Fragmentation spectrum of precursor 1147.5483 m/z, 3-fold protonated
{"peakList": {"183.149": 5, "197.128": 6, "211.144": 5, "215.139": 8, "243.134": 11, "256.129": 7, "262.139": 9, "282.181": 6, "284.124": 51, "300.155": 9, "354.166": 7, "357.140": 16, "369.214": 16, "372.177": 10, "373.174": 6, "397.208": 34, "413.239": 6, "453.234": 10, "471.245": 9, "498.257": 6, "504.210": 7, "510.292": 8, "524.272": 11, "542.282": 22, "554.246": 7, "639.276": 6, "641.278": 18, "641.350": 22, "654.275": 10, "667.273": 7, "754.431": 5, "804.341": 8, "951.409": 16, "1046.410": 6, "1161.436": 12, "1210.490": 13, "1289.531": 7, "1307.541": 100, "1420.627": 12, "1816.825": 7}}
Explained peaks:
262.14	y2 +DK
554.25	y4 +YE
641.28	y5 +S
804.34	y6 +Y
951.41	y7 +F
1210.49	y10 +GSD
1307.54	y11 +P
654.28	y11^2+
1420.63	y12 +I
1816.83	y16
243.13	b2 +EI
372.18	b3 +E
471.25	b4 +V
542.28	b5 +A
641.35	b6 +V
754.43	b7 +L
373.17	y3-18
1289.53	y11-18
354.17	b3-18
453.23	b4-18
524.27	b5-18
215.14	a2
183.15	internal-PL-28
211.14	internal-PL
282.18	internal-PLA
284.12	internal-EPG
300.16	internal-EVA
357.14	internal-PGSD
369.21	internal-PLAS
397.21	internal-DPLA
413.24	internal-IEVA
498.26	internal-PLASE
504.21	internal-PGSDF
510.29	internal-PGEII
667.27	internal-PGSDFY
Potential peptides: {"EIEVAVLGNSDPLASEPGEIIPGSDFYSYEDK": "highly likely, 90%"}
Modifications: none
Chemical formula: C153H230N34O56
Matched intensity: 93%
Cleavages seen: 15 of 31
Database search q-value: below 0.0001

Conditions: The biological source of the sample is Chlorobaculum tepidum TLS. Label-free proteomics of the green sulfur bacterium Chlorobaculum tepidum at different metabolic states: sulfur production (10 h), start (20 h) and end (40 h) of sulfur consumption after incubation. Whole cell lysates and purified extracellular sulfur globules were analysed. The sample: material: whole cell lysate; time: 20 hours post incubation. Digestion of the proteins employed trypsin. Fragmentation was carried out by HCD.